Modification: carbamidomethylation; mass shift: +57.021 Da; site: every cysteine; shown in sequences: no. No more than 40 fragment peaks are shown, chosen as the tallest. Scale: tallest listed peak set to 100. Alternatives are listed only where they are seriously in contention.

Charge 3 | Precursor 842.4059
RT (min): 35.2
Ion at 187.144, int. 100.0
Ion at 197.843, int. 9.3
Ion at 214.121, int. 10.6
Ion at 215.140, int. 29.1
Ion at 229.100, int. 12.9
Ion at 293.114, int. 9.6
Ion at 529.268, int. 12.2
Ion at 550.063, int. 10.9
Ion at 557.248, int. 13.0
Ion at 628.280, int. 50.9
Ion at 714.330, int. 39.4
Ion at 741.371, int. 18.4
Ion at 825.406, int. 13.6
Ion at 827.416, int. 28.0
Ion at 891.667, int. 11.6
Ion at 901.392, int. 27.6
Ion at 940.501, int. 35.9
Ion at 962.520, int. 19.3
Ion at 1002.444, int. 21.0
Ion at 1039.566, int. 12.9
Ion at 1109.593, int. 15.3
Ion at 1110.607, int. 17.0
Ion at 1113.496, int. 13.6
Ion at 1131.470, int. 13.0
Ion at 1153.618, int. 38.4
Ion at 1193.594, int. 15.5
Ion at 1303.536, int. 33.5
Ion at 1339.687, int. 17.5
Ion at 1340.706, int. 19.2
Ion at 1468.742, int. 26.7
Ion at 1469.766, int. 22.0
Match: LKLVTDYEFLGDETCIACSYK
Probability: 0.90
PTMs: only the fixed ones
Theoretical neutral mass: 2524.1866 Da
Precursor error: +3.7 ppm
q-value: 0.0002
Observed mass: 2524.196 Da
Order taken from the database: L1-E8, G11-D12, C18-K21
Fragment matches:
y4	557.248
y5	628.280
y6	741.371
y7	901.392
y8	1002.444
y9	1131.470
y11	1303.536
b8	962.520
b9	1109.593
y9-H2O	1113.496
Apparently also in the isolation window: TIESVNVIISTYTDK (2+, m/z 841.95): b2 215.140, y6 714.330, y7 827.416, y8 940.501, y9 1039.566, y10 1153.618

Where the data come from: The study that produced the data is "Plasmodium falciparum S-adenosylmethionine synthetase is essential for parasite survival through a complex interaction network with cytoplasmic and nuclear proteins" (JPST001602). Proteolysis: trypsin. Fragmentation method: HCD.